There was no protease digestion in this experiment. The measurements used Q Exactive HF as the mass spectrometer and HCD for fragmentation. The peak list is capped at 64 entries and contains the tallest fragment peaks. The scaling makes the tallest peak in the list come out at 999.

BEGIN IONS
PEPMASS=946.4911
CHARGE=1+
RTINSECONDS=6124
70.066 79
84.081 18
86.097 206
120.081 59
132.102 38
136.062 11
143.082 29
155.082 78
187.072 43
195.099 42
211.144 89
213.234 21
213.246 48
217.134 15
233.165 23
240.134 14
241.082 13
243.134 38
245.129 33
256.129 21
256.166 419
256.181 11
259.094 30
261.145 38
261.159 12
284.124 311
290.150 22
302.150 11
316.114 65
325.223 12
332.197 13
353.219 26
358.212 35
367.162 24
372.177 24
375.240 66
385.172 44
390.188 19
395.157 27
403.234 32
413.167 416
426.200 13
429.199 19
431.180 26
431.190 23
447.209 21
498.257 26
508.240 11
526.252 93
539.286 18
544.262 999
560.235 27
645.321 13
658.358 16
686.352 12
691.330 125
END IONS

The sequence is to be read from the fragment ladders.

At charge 1+, a precursor m/z of 946.4911 gives a neutral mass of 945.484 Da.

Series: y; read from: C-terminus; start: water plus a proton (19.018):
y1 132.102: +113.084 = L/I
y2 261.145: +129.043 = E
y3 390.188: +129.043 = E
y4 447.209: +57.021 = G
y5 544.262: +97.053 = P
y6 691.330: +147.068 = F
What is left from the last y ion to MH+: 255.16 = tentatively R + V, order unknown

Starting from a proton (1.007), the b series reads from the N-terminus:
b2 143.082: +142.075 = a mass that would fit A + A
b3 256.166: +113.084 = L/I
b4 403.234: +147.068 = F
b? 686.352: +283.118 = tentatively P + W, order unknown
MH+ - H2O - last b ion: 242.13 = tentatively E + L/I, or K + N, order unknown

These singly charged ions give only part of the sequence: <gap 142.075>LFPGEEL. Leu and Ile weigh the same, so both are written L.

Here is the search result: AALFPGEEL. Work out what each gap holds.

142.075: AA, 142.074 by calculation
Whole peptide: calculated 945.481 Da, measured 945.484.

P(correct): 0.99
Fragment ions: 132.102 [y(1)], 261.145 [y(2)], 390.188 [y(3)], 447.209 [y(4)], 544.262 [y(5)], 691.330 [y(6)], 143.082 [b(2)], 256.166 [b(3)], 403.234 [b(4)], 686.352 [b(7)], 243.134 [y(2)-H2O], 372.177 [y(3)-H2O], 429.199 [y(4)-H2O], 526.252 [y(5)-H2O], 375.240 [a(4)], 658.358 [a(7)], 155.082 [PG internal], 187.072 [GE internal], 217.134 [FP-CO internal], 233.165 [LF-CO internal], 241.082 [EE-H2O internal], 245.129 [FP internal], 259.094 [EE internal], 261.159 [LF internal], 284.124 [PGE internal], 302.150 [FPG internal], 316.114 [GEE internal], 332.197 [ALF internal], 358.212 [LFP internal], 413.167 [PGEE internal], 431.190 [FPGE internal], 70.066 [Imm-P], 86.097 [Imm-L/I], 120.081 [Imm-F]